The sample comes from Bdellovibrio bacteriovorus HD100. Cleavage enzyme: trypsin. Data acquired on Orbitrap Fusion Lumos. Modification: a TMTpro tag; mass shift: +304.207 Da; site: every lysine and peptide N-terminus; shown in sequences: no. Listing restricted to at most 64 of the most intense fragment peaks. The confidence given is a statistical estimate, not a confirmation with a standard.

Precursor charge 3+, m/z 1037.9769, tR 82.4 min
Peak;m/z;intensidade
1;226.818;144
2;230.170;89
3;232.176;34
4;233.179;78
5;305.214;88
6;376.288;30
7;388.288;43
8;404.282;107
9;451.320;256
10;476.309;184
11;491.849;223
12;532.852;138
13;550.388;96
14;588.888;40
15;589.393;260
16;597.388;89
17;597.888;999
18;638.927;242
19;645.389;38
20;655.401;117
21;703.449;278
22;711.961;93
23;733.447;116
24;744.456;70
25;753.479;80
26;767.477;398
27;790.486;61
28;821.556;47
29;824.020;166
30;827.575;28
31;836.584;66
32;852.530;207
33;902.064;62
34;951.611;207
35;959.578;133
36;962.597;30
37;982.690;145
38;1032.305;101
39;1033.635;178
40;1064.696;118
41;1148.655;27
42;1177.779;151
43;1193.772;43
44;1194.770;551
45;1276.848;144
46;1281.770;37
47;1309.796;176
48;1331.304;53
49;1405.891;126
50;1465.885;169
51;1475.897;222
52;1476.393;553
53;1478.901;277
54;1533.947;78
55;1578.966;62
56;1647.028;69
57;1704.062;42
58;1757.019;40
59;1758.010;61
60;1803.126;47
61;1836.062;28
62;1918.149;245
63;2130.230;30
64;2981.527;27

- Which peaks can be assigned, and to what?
  451.320 is y1 +K | 550.388 is y2 +V | 982.690 is y3 +K | 491.849 is y3^2 | 1194.770 is y5 +PD | 597.888 is y5^2 | 1309.796 is y6 +D | 655.401 is y6^2 | 1465.885 is y8 +GV | 733.447 is y8^2 | 1578.966 is y9 +L | 1836.062 is y11 +EQ | 404.282 is b1 +V | 836.584 is b2 +K | 951.611 is b3 +D | 476.309 is b3^2 | 1064.696 is b4 +I | 532.852 is b4^2 | 1177.779 is b5 +I | 589.393 is b5^2 | 1276.848 is b6 +V | 638.927 is b6^2 | 1405.891 is b7 +E | 703.449 is b7^2 | 1533.947 is b8 +Q | 767.477 is b8^2 | 1647.028 is b9 +L | 824.020 is b9^2 | 1704.062 is b10 +G | 852.530 is b10^2 | 1803.126 is b11 +V | 902.064 is b11^2 | 1918.149 is b12 +D | 959.578 is b12^2 | 2130.230 is b14 +PD | 1281.770 is b15^2 +K | 1331.304 is b16^2 +V | 588.888 is y5-H2O^2 | 376.288 is a1 | 1032.305 is precursor-NH3^3 | 645.389 is int(PDK) | 744.456 is int(PDKV) | 305.214 is cleaved tag

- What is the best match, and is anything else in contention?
  #1 VKDIIVEQLGVDPDKVK | 99%

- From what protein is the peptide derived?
  Acyl carrier protein (acpP, Q6MLJ8), residues 7 to 23.